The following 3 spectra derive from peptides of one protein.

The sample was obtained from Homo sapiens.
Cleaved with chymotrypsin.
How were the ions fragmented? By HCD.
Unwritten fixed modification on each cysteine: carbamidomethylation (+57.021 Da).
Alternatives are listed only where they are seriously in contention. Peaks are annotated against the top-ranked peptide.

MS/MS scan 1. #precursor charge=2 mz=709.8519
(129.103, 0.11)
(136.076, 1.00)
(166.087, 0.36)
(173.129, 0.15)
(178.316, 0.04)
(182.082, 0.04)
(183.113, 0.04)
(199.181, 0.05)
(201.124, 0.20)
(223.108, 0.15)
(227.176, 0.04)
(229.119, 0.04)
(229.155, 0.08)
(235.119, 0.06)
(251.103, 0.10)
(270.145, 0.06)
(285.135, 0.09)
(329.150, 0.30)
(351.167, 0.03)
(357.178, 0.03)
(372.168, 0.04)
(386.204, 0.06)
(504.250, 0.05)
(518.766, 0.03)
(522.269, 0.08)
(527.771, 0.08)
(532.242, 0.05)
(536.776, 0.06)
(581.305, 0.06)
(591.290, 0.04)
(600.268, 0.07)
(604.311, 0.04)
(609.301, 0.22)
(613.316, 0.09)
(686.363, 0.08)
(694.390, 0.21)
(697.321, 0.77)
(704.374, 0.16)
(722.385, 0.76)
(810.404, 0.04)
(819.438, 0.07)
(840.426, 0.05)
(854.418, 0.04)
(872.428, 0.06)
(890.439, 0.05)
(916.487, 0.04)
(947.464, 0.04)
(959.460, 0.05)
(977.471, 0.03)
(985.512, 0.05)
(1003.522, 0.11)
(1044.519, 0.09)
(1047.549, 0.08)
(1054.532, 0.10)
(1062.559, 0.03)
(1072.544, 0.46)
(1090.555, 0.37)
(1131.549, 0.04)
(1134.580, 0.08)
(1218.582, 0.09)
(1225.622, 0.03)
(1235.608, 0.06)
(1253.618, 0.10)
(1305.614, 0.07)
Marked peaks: imm(Y) = 136.076, y1 = 166.087, a2 = 173.129, b2-H2O = 183.113, b2 = 201.124, int. SY-CO = 223.108, int. PH = 235.119, int. SY = 251.103, b3-H2O = 270.145, y2 = 329.150, b4-H2O = 357.178, int. PPSSY = 532.242, b11-H2O^2 = 536.776, a6 = 581.305, b6-H2O = 591.290, y5 = 600.268, b6 = 609.301, a7 = 694.390, y6 = 697.321, b7-H2O = 704.374, b7 = 722.385, y7 = 810.404, b8 = 819.438, b9 = 916.487, y8 = 947.464, b10-H2O = 985.512, b10 = 1003.522, y9 = 1044.519, a11 = 1062.559, b11-H2O = 1072.544, b11 = 1090.555, y10 = 1131.549, y11 = 1218.582, a12 = 1225.622, b12-H2O = 1235.608, b12 = 1253.618, y12 = 1305.614
Top hit: LSSSPHLPPSSYF
Confidence: near certain

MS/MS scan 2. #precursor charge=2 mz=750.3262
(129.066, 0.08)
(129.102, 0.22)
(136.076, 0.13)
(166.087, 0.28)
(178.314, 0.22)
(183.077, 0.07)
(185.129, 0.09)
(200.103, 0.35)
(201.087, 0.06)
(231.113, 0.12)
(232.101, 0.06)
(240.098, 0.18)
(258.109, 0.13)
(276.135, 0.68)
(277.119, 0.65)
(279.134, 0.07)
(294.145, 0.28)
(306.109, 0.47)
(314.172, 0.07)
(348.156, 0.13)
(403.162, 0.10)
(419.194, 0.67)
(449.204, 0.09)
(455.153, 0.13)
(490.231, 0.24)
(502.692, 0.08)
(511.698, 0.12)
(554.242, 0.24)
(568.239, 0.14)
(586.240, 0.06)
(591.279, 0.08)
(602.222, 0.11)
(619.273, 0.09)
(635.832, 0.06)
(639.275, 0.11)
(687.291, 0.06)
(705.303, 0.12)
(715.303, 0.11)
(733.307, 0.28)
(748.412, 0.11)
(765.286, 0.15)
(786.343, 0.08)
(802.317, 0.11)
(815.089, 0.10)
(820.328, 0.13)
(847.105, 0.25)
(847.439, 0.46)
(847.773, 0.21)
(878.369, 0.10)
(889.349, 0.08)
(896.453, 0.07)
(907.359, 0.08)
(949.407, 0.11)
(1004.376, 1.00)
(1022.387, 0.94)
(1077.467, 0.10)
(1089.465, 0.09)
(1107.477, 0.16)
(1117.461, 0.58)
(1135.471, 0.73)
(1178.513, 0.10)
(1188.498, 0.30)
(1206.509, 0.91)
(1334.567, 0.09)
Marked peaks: imm(Y) = 136.076, y1 = 166.087, int. LA = 185.129, int. AQ = 200.103, b2-H2O = 240.098, b2 = 258.109, y2-H2O = 276.135, y2-NH3 = 277.119, y2 = 294.145, y3-NH3 = 348.156, b3-H2O = 403.162, int. HDSD = 455.153, b8-H2O^2 = 502.692, b8^2 = 511.698, b4 = 568.239, b5-H2O = 687.291, b5 = 705.303, b6-H2O = 802.317, b6 = 820.328, b7-H2O = 889.349, b7 = 907.359, b8-H2O = 1004.376, b8 = 1022.387, a9 = 1107.477, b9-H2O = 1117.461, b9 = 1135.471, a10 = 1178.513, b10-H2O = 1188.498, b10 = 1206.509, b11 = 1334.567
Top hit: EQYFHDSDLAQF
Confidence: near certain

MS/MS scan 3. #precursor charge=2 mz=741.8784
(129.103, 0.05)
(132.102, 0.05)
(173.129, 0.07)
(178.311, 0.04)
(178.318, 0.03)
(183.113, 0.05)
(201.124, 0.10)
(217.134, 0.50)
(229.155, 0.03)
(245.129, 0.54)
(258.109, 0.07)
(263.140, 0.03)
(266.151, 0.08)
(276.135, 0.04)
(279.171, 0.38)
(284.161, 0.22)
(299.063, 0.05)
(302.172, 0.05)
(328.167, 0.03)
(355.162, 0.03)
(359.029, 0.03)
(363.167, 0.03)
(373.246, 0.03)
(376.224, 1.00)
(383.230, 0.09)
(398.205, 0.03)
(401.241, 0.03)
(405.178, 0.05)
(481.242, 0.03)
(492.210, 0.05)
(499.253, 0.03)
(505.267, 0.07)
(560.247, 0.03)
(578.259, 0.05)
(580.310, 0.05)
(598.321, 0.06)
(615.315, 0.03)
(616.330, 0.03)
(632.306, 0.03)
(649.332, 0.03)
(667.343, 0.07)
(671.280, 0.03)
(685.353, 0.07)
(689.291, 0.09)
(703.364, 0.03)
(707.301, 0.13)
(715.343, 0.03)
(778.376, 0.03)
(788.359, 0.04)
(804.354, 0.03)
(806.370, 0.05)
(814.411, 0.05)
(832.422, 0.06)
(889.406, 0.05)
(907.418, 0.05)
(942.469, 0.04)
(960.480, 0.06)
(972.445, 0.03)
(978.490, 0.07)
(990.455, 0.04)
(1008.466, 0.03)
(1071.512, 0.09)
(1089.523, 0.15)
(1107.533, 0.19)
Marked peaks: y1 = 132.102, a2 = 173.129, b2-H2O = 183.113, b2 = 201.124, int. PF-CO = 217.134, int. PF = 245.129, int. QE = 258.109, int. FQ = 276.135, y2 = 279.171, b3-H2O = 284.161, b3 = 302.172, int. QEP = 355.162, int. SFQ = 363.167, a4 = 373.246, y3 = 376.224, b4-H2O = 383.230, b4 = 401.241, int. FQE = 405.178, int. SFQE = 492.210, y4 = 505.267, b7-H2O = 598.321, y5-H2O = 615.315, b7 = 616.330, b8-H2O = 685.353, b8 = 703.364, b9-H2O = 832.422, b10-H2O = 960.480, b10 = 978.490, y9-NH3 = 1008.466, b11-H2O = 1089.523, b11 = 1107.533
Top hit: VTTVGGTSFQEPFL
Confidence: near certain

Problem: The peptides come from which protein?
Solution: Tripeptidyl-peptidase 1 (TPP1, O14773).

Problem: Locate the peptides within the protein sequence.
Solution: EQYFHDSDLAQF (232-243), VTTVGGTSFQEPFL (385-398), LSSSPHLPPSSYF (430-442).

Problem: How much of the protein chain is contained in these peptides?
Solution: Out of 563 residues, 39; that is 7%.